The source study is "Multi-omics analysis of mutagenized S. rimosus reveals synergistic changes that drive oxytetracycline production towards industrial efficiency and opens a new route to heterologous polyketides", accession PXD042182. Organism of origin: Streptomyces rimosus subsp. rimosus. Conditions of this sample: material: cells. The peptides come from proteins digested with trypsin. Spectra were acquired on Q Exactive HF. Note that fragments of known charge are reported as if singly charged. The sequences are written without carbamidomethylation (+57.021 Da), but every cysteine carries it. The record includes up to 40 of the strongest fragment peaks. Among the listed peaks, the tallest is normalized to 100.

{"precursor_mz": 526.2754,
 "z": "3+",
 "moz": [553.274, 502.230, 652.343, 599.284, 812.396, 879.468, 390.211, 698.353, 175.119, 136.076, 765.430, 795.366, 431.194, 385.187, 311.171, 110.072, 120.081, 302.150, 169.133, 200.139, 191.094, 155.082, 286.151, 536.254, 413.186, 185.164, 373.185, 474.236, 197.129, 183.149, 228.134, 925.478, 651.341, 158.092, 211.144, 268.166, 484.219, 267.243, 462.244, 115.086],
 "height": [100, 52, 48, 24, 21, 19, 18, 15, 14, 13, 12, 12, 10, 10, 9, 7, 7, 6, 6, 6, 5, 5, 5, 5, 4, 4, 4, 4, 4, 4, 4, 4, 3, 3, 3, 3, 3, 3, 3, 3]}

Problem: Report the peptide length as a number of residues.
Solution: 14 amino acid residues.

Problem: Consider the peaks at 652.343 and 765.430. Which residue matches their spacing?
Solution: The residue matching the gap of 113.087 is leucine or isoleucine (L/I), residue mass 113.084.

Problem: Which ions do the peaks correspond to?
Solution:
y(1)+	175.119
y(3)+	390.211
y(4)+	553.274
y(5)+	652.343
y(6)+	765.430
y(7)+	879.468
b(2)+	155.082
b(3)+	302.150
b(4)+	431.194
b(5)+	502.230
b(6)+	599.284
b(7)+	698.353
b(8)+	812.396
b(9)+	925.478
y(1)-NH3+	158.092
y(2)-NH3+	286.151
y(3)-NH3+	373.185
b(4)-H2O+	413.186
b(5)-H2O+	484.219
b(8)-NH3+	795.366
a(5)+	474.236
PV-CO internal	169.133
PV internal	197.129
NL-CO internal	200.139
NL internal	228.134
APV internal	268.166
PVN internal	311.171
imm(F)	120.081
imm(Y)	136.076

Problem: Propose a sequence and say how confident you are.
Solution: PGFEAPVNLVYSQR (prob. 99%)

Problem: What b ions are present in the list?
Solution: b2, b3, b4, b5, b6, b7, b8 and b9.

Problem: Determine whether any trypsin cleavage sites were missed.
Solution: Zero missed sites.

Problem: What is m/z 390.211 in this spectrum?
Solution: What appears at m/z 390.211 is y(3)+, namely the last 3 residues (SQR), charge 1+.